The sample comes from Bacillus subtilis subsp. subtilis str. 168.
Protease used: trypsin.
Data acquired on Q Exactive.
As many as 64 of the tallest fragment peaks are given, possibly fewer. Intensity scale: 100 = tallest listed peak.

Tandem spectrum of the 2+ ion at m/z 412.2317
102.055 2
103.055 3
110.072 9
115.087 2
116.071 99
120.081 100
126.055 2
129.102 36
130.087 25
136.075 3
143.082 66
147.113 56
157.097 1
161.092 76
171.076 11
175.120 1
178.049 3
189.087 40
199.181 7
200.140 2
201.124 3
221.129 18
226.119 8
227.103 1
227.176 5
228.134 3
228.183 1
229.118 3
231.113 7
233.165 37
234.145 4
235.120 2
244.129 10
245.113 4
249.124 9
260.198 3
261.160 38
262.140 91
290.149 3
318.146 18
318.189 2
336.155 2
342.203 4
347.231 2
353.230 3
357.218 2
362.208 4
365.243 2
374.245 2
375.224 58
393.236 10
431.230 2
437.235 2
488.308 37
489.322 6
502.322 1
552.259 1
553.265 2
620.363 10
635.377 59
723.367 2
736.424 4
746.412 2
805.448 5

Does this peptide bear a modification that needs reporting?
Nope.

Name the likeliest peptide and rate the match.
STFLIDK - firm

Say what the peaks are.
m/z 147.113: y1
m/z 262.140: y2
m/z 375.224: y3
m/z 488.308: y4
m/z 635.377: y5
m/z 318.189: y5++
m/z 736.424: y6
m/z 189.087: b2
m/z 336.155: b3
m/z 129.102: y1-H2O
m/z 130.087: y1-NH3
m/z 244.129: y2-H2O
m/z 245.113: y2-NH3
m/z 357.218: y3-H2O
m/z 171.076: b2-H2O
m/z 318.146: b3-H2O
m/z 431.230: b4-H2O
m/z 161.092: a2
m/z 199.181: internal LI-CO
m/z 201.124: internal ID-CO
m/z 221.129: internal TF-CO
m/z 227.176: internal LI
m/z 229.118: internal ID
m/z 231.113: internal TF-H2O
m/z 233.165: internal FL-CO
m/z 249.124: internal TF
m/z 261.160: internal FL
m/z 342.203: internal LID
m/z 362.208: internal TFL
m/z 374.245: internal FLI
m/z 120.081: F immonium

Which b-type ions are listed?
b2 and b3.

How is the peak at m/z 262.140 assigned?
Peak m/z 262.140 -> y2: the last 2 residues (DK), charge 1+.

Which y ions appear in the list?
y1, y2, y3, y4, y5 and y6.

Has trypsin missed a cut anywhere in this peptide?
It has none.